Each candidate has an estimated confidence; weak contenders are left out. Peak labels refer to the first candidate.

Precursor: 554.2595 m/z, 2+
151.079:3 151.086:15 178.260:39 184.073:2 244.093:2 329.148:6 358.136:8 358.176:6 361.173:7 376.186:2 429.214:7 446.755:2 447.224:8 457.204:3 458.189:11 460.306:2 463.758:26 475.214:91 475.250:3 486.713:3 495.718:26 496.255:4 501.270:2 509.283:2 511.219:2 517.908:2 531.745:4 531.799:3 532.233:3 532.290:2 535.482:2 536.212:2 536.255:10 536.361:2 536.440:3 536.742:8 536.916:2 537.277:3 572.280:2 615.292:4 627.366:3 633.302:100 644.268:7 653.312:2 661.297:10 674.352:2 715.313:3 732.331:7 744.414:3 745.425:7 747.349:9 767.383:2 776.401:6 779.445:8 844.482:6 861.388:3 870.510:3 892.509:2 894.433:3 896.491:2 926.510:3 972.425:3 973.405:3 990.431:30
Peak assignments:
361.173  y3 +NEV
475.214  y4 +N
661.297  y5 +W
732.331  y6 +A
376.186  b3 +EVF
447.224  b4 +A
633.302  b5 +W
747.349  b6 +N
861.388  b7 +N
990.431  b8 +E
457.204  y4-H2O
458.189  y4-NH3
644.268  y5-NH3
358.176  b3-H2O
429.214  b4-H2O
615.292  b5-H2O
972.425  b8-H2O
973.405  b8-NH3
244.093  internal NE
358.136  internal NNE
Matches:
#1 EVFAWNNEV, probability 0.99
Molecular formula: C51H70N12O16
Bond coverage: 6 of 8
Source protein: Alpha-aminoadipic semialdehyde dehydrogenase (ALDH7A1, P49419)
Protein positions: 443-451
Species: Homo sapiens
Precursor neutral mass: 1106.504 Da
Residues whose order the peaks leave open: E1-F3

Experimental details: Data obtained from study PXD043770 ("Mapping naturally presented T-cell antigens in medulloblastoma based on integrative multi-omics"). The sample originates from Homo sapiens. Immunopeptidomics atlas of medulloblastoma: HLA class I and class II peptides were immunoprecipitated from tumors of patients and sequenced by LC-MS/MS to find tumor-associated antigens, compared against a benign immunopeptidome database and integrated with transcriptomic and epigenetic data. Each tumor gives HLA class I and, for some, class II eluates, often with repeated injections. Experimental condition: material: brain tumor tissue; clinical group: medulloblastoma; extract: HLA class I immunoprecipitation (W6/32). Note that the peptides were measured with no protease digestion. The peptide ions were fragmented by CID; the mass spectrometer was Orbitrap Fusion Lumos.